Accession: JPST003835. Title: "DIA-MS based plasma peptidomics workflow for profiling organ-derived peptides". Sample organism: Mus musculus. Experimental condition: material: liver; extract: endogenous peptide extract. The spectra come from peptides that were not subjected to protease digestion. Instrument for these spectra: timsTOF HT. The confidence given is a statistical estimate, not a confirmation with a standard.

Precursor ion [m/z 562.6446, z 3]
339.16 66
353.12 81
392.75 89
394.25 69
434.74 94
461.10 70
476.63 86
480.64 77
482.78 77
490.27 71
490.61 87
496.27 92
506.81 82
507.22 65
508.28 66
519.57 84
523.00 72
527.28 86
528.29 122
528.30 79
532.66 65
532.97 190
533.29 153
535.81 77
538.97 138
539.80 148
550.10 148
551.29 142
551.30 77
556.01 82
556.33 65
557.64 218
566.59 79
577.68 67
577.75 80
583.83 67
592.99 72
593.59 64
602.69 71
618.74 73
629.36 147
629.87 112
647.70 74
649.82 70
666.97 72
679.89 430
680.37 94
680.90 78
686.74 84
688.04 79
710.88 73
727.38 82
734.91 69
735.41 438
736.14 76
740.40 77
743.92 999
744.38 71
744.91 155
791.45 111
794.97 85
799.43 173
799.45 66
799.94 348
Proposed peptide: AQQTFVDRLVHLMK 90%
Modifications: none; Calculated mass: 1684.9083 Da; Error: +2.2 ppm; Backbone bonds with an ion: 5 of 13; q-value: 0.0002; From protein: Phosphatidylinositol 3-kinase catalytic subunit type 3 (Pik3c3, Q6PF93); Residues: 544-557; Measured neutral mass: 1684.912 Da; Order not fixed by the main ion series: F5-V10, H11-K14
Peak labels:
* 528.30 = y4
* 629.36 = y10²⁺
* 679.89 = y11²⁺
* 743.92 = y12²⁺
* 538.97 = y13³⁺
* 734.91 = y12-H2O²⁺
* 735.41 = y12-NH3²⁺
* 799.43 = y13-NH3²⁺